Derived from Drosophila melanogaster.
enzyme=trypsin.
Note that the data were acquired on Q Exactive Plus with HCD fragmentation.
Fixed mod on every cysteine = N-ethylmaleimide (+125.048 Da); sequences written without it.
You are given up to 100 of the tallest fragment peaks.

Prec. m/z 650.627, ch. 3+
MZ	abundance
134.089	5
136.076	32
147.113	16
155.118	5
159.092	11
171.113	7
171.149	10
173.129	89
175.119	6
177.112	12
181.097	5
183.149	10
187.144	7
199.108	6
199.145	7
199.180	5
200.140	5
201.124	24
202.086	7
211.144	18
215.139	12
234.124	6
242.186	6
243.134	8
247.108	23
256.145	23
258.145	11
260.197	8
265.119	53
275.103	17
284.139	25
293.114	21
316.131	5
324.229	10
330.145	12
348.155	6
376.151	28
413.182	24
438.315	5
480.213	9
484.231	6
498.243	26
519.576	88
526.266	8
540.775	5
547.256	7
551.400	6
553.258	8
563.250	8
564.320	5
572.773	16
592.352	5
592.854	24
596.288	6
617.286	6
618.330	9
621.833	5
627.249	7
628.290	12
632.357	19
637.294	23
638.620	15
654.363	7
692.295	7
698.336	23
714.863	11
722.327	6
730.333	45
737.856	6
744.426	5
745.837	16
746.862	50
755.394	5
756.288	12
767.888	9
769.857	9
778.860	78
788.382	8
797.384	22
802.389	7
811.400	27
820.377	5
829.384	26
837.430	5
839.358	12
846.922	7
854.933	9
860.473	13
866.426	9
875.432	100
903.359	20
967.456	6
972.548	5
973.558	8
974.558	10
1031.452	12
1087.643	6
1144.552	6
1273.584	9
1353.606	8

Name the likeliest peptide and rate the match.
EYTPWELKFEM(+15.99)GM(+15.99)EK
Match confidence: 99%

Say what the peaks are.
imm Y (136.08), y1 (147.11), imm W (159.09), y2-H2O (258.15), a2 (265.12), b2-H2O (275.10), b2 (293.11), b3-H2O (376.15), int PWE (413.18), y4 (480.21), y12 3+ (519.58), int PWEL (526.27), y9-CH4SO 2+ (540.78), y13 3+ (553.26), y5-CH4SO (563.25), y9 2+ (572.77), y5 (627.25), y10-H2O 2+ (628.29), y10 2+ (637.29), int PWELK (654.36), y6-CH4SO (692.30), y11-CH4SO 2+ (698.34), y11 2+ (730.33), y12-CH4SO 2+ (746.86), y6 (756.29), y12-H2O 2+ (769.86), y12 2+ (778.86), y13-CH4SO 2+ (797.38), y13-H2O 2+ (820.38), y13 2+ (829.38), y7-CH4SO (839.36), y7 (903.36), y8-CH4SO (967.46), y8 (1031.45), y10 (1273.58)